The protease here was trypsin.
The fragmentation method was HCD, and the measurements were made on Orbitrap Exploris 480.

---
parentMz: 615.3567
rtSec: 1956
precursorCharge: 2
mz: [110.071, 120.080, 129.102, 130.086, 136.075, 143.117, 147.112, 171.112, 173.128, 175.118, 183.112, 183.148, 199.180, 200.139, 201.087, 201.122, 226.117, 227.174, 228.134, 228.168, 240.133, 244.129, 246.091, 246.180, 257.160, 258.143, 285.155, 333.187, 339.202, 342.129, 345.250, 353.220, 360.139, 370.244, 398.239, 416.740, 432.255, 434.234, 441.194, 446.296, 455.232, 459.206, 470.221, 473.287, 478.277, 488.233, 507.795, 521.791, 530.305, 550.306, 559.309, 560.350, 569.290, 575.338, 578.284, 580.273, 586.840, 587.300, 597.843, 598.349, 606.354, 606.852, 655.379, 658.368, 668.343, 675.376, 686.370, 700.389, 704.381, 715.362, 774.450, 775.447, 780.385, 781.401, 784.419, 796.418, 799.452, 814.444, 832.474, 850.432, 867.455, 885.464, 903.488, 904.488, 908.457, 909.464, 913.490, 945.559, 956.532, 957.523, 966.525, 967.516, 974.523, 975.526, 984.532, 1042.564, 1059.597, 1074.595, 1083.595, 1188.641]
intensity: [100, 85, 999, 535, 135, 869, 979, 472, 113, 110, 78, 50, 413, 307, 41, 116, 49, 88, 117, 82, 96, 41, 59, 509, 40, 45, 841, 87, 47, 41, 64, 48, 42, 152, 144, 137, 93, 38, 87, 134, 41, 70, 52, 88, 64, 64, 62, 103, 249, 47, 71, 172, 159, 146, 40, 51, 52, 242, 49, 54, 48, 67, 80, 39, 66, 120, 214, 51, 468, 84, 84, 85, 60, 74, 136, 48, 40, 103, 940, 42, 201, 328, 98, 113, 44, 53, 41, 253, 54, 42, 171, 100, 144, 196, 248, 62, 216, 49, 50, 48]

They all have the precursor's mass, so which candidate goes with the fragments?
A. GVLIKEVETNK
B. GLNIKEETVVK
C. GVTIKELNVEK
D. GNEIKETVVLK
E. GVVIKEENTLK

The answer is GLNIKEETVVK, option B. Totals of matched b and y ions: 4 for A, 21 for B, 4 for C, 3 for D and 3 for E.

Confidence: secure, 99%
Interpreted peaks: 129.102 is y1-H2O, 130.086 is y1-NH3, 143.117 is a2, 147.112 is y1, 171.112 is b2, 173.128 is TV-CO internal, 183.112 is TV-H2O internal, 200.139 is LN-CO internal, 201.122 is TV internal, 228.134 is LN internal, 228.168 is y2-H2O, 240.133 is KE-H2O internal, 246.180 is y2, 257.160 is a3, 258.143 is KE internal, 285.155 is b3, 342.129 is EET-H2O internal, 345.250 is y3, 360.139 is EET internal, 370.244 is a4, 398.239 is b4, 416.740 is y7(2+), 434.234 is b8-H2O(2+), 446.296 is y4, 459.206 is EETV internal, 473.287 is y8(2+), 488.233 is KEET internal, 521.791 is y9-NH3(2+), 530.305 is y9(2+), 575.338 is y5, 586.840 is y10(2+), 606.354 is precursor-H2O(2+), 606.852 is precursor-H2O(2+) 13C, 655.379 is b6, 686.370 is y6-H2O, 704.381 is y6, 784.419 is b7, 832.474 is y7, 867.455 is b8-H2O, 885.464 is b8, 945.559 is y8, 956.532 is a9, 966.525 is b9-H2O, 984.532 is b9, 1059.597 is y9, 1083.595 is b10